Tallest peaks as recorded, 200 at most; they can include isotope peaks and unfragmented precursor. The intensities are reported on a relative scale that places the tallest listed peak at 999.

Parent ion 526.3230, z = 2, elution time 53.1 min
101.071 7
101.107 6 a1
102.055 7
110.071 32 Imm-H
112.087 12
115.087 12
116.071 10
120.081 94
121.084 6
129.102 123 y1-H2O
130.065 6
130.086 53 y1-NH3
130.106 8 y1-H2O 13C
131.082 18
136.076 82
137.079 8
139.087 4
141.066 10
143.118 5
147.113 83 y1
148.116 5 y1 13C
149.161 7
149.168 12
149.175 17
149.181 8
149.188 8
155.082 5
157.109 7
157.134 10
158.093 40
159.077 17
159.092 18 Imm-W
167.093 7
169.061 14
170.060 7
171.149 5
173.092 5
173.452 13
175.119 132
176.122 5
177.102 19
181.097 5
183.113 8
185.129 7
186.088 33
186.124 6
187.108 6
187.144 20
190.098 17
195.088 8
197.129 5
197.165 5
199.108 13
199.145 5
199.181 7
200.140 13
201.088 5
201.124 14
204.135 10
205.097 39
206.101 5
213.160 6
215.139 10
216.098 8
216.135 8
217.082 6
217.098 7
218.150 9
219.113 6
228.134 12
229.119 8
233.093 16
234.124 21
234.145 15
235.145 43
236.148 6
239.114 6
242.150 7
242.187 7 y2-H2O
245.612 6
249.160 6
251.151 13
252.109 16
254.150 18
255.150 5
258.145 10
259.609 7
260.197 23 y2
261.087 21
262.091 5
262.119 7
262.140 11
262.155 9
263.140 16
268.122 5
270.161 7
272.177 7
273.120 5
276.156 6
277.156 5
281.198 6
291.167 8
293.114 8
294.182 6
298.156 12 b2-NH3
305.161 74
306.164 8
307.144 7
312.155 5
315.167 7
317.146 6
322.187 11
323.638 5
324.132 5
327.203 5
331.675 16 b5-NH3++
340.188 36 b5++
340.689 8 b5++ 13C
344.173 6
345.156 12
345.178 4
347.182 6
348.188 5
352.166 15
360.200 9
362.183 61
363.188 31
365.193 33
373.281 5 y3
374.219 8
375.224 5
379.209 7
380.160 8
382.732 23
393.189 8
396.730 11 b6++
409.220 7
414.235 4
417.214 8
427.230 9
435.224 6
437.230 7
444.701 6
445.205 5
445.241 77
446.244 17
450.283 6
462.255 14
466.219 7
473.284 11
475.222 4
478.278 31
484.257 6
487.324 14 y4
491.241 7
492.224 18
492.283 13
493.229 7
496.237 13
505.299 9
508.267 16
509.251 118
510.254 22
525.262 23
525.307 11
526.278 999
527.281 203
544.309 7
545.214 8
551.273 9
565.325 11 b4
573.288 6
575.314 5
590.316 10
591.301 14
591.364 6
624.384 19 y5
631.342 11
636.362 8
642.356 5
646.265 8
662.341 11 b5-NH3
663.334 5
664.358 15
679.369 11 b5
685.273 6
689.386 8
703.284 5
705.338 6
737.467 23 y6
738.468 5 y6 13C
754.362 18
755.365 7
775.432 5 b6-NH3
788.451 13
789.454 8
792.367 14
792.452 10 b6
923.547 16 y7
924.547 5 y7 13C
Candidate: KWLHNIIK (99%)
Elemental formula: C51H82N14O10 | Monoisotopic mass: 1050.6338 Da | Precursor error: -2.3 ppm | Share of listed intensity explained: 14% | Backbone bonds with an ion: 7 of 7 | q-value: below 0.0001 | Organism: Fusobacterium nucleatum | Neutral mass: 1050.631 Da
Likely also present: SANFSVPGSGK (2+), giving 159.077 is b2, 204.135 is y2, 273.120 is b3, 291.167 is y3, 348.188 is y4, 445.241 is y5, 544.309 is y6, 631.342 is y7

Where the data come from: This sample is of Fusobacterium nucleatum subsp. nucleatum ATCC 23726 origin. The proteins underwent trypsin digestion. Measured on Orbitrap Fusion (HCD).